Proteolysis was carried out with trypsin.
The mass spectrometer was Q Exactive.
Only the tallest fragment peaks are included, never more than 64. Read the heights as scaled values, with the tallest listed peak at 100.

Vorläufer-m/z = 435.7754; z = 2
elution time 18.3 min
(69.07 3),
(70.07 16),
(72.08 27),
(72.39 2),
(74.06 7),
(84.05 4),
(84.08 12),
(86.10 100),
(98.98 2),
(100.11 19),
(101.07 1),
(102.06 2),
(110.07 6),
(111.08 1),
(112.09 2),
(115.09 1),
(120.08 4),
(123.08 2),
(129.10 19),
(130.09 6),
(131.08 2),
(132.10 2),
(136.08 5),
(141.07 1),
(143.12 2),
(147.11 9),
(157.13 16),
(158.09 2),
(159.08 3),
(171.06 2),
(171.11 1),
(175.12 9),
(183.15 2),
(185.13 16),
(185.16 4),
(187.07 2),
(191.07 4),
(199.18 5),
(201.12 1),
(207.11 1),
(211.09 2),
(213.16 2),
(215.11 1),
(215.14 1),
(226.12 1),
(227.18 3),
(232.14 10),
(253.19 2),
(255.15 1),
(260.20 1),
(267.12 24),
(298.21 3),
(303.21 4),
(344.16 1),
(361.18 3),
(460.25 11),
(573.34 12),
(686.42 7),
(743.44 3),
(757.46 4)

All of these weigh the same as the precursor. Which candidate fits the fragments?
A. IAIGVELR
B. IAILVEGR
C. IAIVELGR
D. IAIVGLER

The answer is IAILVEGR, option B. Matched fragment ions of the b and y series: 6 for A, 9 for B, 7 for C and 6 for D.

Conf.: confident, 99%
What each peak is:
mz,ion
72.08,imm(V)
84.05,imm(E-H2O)
86.10,imm(L/I)
102.06,imm(E)
112.09,imm(R-NH3)
157.13,a2
158.09,y1-NH3
159.08,internal EG-CO
175.12,y1
185.13,b2
185.16,internal LV-CO
187.07,internal EG
199.18,internal IL-CO
213.16,internal LV
215.11,y2-NH3
227.18,internal IL
232.14,y2
298.21,b3
344.16,y3-NH3
361.18,y3
460.25,y4
573.34,y5
686.42,y6
757.46,y7